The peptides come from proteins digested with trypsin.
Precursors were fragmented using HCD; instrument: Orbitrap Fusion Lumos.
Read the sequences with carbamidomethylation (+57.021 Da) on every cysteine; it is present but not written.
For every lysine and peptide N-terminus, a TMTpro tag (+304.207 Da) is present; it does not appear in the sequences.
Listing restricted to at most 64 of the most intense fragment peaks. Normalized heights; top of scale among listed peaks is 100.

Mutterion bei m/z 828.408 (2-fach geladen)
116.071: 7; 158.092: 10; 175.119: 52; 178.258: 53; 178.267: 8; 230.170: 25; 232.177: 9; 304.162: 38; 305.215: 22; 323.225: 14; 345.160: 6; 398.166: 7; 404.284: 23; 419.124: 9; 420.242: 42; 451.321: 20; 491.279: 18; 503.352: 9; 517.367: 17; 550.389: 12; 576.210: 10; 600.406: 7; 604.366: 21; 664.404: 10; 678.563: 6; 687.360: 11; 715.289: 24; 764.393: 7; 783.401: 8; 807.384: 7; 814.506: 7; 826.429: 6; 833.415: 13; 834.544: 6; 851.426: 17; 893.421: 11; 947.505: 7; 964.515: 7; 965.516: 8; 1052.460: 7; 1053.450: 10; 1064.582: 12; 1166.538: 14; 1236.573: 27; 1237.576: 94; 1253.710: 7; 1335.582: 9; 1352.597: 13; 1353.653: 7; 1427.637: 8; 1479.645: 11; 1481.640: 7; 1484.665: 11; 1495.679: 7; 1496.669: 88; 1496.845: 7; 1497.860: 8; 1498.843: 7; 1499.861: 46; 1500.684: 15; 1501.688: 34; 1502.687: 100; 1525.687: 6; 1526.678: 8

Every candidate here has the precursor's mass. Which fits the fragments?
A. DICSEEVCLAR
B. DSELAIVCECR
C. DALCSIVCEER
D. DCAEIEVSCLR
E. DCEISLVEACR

Final answer: C, DALCSIVCEER.

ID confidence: confident
Marked peaks: y1 at 175.12; b1 at 420.24; y2 at 304.16; y10 at 1236.57; intact tag at 305.22; b3 at 604.37; b2 at 491.28; b5 at 851.43; b5-18 at 833.42; y4-17 at 576.21; y1-17 at 158.09; CEE internal at 419.12; y8 at 1052.46; b6 at 964.52; b4 at 764.39; ALC internal at 345.16